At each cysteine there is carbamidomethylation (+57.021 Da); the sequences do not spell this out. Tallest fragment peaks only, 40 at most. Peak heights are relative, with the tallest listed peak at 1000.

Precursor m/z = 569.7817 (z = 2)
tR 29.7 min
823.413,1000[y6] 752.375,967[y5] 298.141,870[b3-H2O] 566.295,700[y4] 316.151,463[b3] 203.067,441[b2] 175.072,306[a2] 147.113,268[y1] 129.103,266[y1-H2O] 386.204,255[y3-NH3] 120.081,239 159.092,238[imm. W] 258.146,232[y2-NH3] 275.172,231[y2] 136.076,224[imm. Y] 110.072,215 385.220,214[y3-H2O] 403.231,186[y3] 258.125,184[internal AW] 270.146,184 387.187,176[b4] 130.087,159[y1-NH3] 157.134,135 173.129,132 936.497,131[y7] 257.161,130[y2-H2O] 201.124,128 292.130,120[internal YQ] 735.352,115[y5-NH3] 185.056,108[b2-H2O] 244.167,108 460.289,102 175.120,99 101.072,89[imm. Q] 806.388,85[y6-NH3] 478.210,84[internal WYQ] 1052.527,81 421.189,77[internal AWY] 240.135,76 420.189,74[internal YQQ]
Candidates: {"SN(deam)LAWYQQK": "very high, 99%"}
Chemical formula: C52H75N13O16 | Monoisotopic mass: 1137.5455 Da | Cleavages seen: 7 of 8

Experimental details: The sample originates from Homo sapiens. Fragmentation mode: HCD.